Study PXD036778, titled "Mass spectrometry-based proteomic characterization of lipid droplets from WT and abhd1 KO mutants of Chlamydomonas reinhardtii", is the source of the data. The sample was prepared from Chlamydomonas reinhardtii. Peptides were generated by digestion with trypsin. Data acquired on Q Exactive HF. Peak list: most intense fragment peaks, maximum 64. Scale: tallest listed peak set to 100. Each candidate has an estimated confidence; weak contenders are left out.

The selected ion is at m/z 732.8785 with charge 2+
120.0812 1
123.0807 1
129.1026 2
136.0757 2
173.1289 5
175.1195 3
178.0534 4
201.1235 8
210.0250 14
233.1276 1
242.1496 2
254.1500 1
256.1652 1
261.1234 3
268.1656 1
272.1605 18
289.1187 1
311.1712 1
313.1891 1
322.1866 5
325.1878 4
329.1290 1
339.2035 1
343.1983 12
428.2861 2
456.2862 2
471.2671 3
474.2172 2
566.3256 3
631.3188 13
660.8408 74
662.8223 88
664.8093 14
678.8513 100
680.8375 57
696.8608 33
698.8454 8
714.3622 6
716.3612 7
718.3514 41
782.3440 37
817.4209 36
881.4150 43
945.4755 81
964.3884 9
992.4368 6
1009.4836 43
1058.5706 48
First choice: SLAALQVSPM[+15.9949]EFR [0.99]
Modifications: oxidation on M10
Chemical formula: C64H105N17O20S
Calculated monoisotopic mass: 1463.7443 Da
Intensity explained: 55%
Source protein: Uncharacterized protein (CHLRE_07g325756v5, A0A2K3DJI2)
Residues: 890-902
Observed mass: 1463.742 Da
Peak annotations:
m/z 175.1195: y1
m/z 322.1866: y2
m/z 782.3440: y6
m/z 881.4150: y7
m/z 1009.4836: y8
m/z 201.1235: b2
m/z 272.1605: b3
m/z 343.1983: b4
m/z 456.2862: b5
m/z 631.3188: y5-CH4SO
m/z 718.3514: y6-CH4SO
m/z 817.4209: y7-CH4SO
m/z 945.4755: y8-CH4SO
m/z 992.4368: y8-NH3
m/z 1058.5706: y9-CH4SO
m/z 680.8375: y12-NH3 2+
m/z 254.1500: b3-H2O
m/z 325.1878: b4-H2O
m/z 566.3256: b6-H2O
m/z 173.1289: a2
m/z 428.2861: a5
m/z 256.1652: int(LAA)
m/z 313.1891: int(ALQ)
m/z 120.0812: immonium F